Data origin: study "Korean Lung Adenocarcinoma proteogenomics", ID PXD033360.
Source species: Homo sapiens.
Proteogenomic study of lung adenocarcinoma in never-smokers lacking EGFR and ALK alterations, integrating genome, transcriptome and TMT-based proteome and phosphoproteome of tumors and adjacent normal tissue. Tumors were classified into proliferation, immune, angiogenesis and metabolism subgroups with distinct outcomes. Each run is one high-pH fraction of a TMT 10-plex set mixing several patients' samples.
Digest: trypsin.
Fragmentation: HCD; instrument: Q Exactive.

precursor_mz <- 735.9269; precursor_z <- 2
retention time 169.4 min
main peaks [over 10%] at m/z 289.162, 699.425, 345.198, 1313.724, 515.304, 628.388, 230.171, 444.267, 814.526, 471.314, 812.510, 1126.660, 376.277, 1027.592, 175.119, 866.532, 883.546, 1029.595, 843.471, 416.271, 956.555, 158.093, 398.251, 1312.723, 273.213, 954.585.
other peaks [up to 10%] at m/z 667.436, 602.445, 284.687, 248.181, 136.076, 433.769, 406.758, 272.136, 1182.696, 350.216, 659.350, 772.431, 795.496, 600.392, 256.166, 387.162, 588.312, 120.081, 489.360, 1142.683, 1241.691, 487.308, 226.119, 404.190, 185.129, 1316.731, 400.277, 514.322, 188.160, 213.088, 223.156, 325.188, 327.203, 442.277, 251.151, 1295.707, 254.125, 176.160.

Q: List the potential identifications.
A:
#1 [+229.1629]-DVALALAALDGGR (0.99)

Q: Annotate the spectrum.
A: y1-NH3 at 158.09; y1 at 175.12; internal AL at 185.13; tag ion at 230.17; internal ALA at 256.17; y3-NH3 at 272.14; y3 at 289.16; internal ALAA at 327.20; b1 at 345.20; y4-NH3 at 387.16; y4 at 404.19; a2 at 416.27; b2 at 444.27; a3 at 487.31; b3 at 515.30; y6 at 588.31; a4 at 600.39; b4 at 628.39; y7 at 659.35; b5 at 699.43; y8 at 772.43; b6 at 812.51; y9 at 843.47; b7 at 883.55; b8 at 954.59; y10 at 956.56; y11 at 1027.59; y12 at 1126.66; b10 at 1182.70